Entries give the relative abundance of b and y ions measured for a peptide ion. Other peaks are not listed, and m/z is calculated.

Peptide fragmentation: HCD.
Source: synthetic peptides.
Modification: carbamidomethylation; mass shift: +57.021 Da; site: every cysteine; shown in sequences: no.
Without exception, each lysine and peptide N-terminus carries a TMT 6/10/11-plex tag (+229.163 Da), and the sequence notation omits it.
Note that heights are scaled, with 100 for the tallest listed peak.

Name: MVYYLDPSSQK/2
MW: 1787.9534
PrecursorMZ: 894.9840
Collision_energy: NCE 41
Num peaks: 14
361.211 100 b1
376.276 37 y1
460.279 71 b2
504.334 12 y2
591.366 17 y3
623.342 58 b3
678.398 8 y4
775.451 93 y5
786.406 29 b4
890.478 8 y6
899.490 7 b5
1003.562 3 y7
1014.517 30 b6
1166.625 3 y8

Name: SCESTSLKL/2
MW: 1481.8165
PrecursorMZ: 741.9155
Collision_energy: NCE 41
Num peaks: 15
317.202 76 b1
477.233 43 b2
489.360 100 y2
602.444 33 y3
606.275 85 b3
676.368 39 b8^2+
689.476 42 y4
693.307 56 b4
790.524 29 y5
794.355 53 b5
877.556 38 y6
881.387 87 b6
994.471 35 b7
1006.598 14 y7
1166.629 24 y8

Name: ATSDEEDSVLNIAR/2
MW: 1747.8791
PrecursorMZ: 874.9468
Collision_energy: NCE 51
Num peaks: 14
175.119 93 y1
246.156 17 y2
301.207 64 b1
359.240 7 y3
402.255 29 b2
473.283 5 y4
489.287 16 b3
604.314 100 b4
685.436 2 y6
733.357 44 b5
772.468 8 y7
862.399 15 b6
977.426 37 b7
1064.458 7 b8